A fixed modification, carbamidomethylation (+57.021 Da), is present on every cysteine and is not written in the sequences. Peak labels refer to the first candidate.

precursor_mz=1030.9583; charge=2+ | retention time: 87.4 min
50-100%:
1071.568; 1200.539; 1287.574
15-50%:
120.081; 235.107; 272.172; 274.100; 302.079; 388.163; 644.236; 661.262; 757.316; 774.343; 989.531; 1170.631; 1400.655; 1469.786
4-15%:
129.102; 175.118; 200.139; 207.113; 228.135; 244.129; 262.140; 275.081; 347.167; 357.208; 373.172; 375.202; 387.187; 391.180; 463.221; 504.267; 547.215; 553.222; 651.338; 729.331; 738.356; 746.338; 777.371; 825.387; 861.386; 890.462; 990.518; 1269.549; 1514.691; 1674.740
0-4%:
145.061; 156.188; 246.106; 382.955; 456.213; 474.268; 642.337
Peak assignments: F immonium at 120.081, y1-H2O at 129.102, b2 at 145.061, internal NI-CO at 200.139, internal SF-CO at 207.113, internal NI at 228.135, internal SF at 235.107, y2-H2O at 244.129, a3 at 246.106, y2 at 262.140, b3 at 274.100, internal CN at 275.081, y3-H2O at 373.172, b4 at 387.187, internal LCN at 388.163, y3 at 391.180, y4 at 504.267, b5 at 547.215, b6-NH3 at 644.236, y5 at 651.338, b6 at 661.262, y6 at 738.356, b7-NH3 at 757.316, b7 at 774.343, y7 at 825.387, b8 at 861.386, y10 at 1200.539, y11-H2O at 1269.549, y11 at 1287.574, y12 at 1400.655, y13 at 1514.691, y14 at 1674.740
Top hit: SGELCNISPYDSSFLEDK
Match probability: 99%
Modified residues: only the fixed ones | Theoretical neutral mass: 2059.9045 Da | Error: -1.2 ppm | Intensity explained: 64% | Bonds covered: 13 of 17 | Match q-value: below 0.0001 | Protein match: Protein tyrosine phosphatase (BSQ49_00540, A0A3S6QLX3) | Protein's organism: Liquorilactobacillus hordei | Measured neutral mass: 2059.902 Da | Order not shown by the fragments: S1-G2, P9-D11, D17-K18

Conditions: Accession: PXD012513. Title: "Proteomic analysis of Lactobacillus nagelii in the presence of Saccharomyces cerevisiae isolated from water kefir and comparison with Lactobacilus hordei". Recorded for this sample: organism: Liquorilactobacillus hordei; strain: TMW 1.1822; material: whole culture cells; treatment: none (single culture); time: 10 hour; medium: water kefir medium. The peptides come from proteins digested with trypsin. Instrument: Q Exactive HF (fragmentation by HCD).